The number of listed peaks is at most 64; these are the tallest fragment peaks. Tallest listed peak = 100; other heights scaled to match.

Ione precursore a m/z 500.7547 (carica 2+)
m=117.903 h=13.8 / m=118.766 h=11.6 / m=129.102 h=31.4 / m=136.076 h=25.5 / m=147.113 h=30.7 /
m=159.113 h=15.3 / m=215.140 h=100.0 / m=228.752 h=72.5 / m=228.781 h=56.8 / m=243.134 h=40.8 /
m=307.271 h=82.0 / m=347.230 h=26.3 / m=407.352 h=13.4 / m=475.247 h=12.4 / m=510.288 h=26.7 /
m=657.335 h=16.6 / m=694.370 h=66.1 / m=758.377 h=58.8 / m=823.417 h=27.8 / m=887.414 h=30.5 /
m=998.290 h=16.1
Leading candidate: LETM[+15.9949]YSLK (very strong)
Monoisotopic mass: 999.4947 Da | Error: +0.2 ppm | Cleavages seen: 6 of 7 | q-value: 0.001
Peaks accounted for: 147.113: y(1); 347.230: y(3); 510.288: y(4); 657.335: y(5); 758.377: y(6); 887.414: y(7); 243.134: b(2); 129.102: y(1)-H2O; 823.417: y(7)-CH4SO; 215.140: a(2); 136.076: immonium Y

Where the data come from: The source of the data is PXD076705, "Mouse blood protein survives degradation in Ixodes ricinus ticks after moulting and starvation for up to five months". Source species: Ixodes ricinus. Experimental condition: material: whole tick protein extract (pooled ticks). Cleavage enzyme: trypsin. Instrument and fragmentation method: Q Exactive HF, HCD.